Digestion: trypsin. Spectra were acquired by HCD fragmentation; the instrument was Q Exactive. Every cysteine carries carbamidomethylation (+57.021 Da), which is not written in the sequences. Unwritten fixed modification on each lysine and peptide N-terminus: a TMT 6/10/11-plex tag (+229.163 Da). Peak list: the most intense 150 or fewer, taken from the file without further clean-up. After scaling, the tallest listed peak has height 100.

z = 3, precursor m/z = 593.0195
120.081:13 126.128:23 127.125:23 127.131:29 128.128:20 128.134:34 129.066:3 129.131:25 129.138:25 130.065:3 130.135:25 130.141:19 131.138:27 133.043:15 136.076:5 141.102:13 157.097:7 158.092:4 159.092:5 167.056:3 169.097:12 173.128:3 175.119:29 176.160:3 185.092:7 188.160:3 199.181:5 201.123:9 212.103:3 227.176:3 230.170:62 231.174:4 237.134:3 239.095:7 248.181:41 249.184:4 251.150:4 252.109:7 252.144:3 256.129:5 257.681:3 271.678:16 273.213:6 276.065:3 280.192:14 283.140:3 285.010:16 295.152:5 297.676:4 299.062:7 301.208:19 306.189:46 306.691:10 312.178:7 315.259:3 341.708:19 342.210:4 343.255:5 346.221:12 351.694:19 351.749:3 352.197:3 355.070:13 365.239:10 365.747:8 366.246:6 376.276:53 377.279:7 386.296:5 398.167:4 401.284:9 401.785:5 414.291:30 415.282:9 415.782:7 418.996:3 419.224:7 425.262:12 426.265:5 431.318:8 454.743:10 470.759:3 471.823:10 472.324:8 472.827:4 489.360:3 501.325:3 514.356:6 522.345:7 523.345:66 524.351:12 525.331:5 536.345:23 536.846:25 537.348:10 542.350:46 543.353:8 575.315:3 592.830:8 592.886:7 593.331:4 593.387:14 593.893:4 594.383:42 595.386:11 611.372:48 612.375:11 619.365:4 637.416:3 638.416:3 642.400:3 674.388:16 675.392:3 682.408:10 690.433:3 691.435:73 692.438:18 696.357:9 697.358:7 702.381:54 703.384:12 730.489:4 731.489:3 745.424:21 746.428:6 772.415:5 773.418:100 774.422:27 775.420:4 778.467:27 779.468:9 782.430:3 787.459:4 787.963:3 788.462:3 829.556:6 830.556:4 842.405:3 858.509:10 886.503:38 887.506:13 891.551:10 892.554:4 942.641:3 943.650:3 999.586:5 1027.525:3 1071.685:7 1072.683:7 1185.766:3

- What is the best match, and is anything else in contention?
  ALQCAILSPAFK
P(correct): 0.99

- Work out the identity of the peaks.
  imm F at 120.081, tag reporter at 126.128, tag reporter at 127.125, tag reporter at 127.131, tag reporter at 128.128, tag reporter at 128.134, tag reporter at 129.131, tag reporter at 129.138, tag reporter at 130.135, tag reporter at 130.141, tag reporter at 131.138, imm C(cam) at 133.043, int. PA-CO at 141.102, int. SP-CO at 157.097, int. PA at 169.097, int. LS-CO at 173.128, int. SP at 185.092, int. IL-CO at 199.181, int. LS at 201.123, int. IL at 227.176, whole tag at 230.170, whole tag isotope at 231.174, int. SPA at 256.129, a1 at 273.213, b1 at 301.208, y4²⁺ at 346.221, y1 at 376.276, y1 isotope at 377.279, a2 at 386.296, b2 at 414.291, a3 at 514.356, y2 at 523.345, y2 isotope at 524.351, b3 at 542.350, b3 isotope at 543.353, a4 at 674.388, a4 isotope at 675.392, y4 at 691.435, y4 isotope at 692.438, b4 at 702.381, b4 isotope at 703.384, a5 at 745.424, a5 isotope at 746.428, b5 at 773.418, b5 isotope at 774.422, b5 2nd isotope at 775.420, y5 at 778.467, y5 isotope at 779.468, a6 at 858.509, b6 at 886.503, b6 isotope at 887.506, y6 at 891.551, y6 isotope at 892.554, b7 at 999.586

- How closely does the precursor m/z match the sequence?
  With a calculated m/z of 593.0197, the error comes to -0.4 ppm.